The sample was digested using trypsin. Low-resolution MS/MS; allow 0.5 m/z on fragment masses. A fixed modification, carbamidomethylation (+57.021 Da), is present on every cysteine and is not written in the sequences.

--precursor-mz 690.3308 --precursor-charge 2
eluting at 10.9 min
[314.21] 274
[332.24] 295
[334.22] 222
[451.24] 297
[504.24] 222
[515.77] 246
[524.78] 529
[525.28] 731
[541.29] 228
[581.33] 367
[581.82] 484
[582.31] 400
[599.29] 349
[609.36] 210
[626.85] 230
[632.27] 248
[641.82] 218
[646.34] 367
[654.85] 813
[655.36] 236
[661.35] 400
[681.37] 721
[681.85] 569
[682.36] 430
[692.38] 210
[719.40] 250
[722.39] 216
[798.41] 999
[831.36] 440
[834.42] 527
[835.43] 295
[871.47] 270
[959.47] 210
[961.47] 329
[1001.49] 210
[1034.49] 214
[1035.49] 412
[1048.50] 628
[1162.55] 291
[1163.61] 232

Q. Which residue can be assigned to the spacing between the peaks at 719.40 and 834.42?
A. Gap: 115.02 | Match: aspartate (D) | Residue mass: 115.03

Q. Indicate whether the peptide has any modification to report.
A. None to report.

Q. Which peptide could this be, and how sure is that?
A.
  AFISYHDEAQKA (0.99)

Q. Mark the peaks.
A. 314.21: b3-H2O; 332.24: b3; 515.77: y9-H2O(2+); 524.78: y9(2+); 581.33: y10(2+); 582.31: b5; 654.85: y11(2+); 661.35: y6; 681.37: parent-H2O(2+); 719.40: b6; 798.41: y7; 834.42: b7; 835.43: b7 isotope; 961.47: y8; 1034.49: b9; 1048.50: y9; 1162.55: b10; 1163.61: b10 isotope

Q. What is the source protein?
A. V-type proton ATPase catalytic subunit A (VMA1, P17255), residues 1004 to 1015.

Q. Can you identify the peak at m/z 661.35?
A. The peak at m/z 661.35 is assigned to y6, which represents the last 6 residues (DEAQKA), charge 1+.

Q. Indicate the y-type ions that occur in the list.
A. y6, y7, y8, y9, y10 and y11.

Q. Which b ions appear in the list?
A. b3, b5, b6, b7, b9 and b10.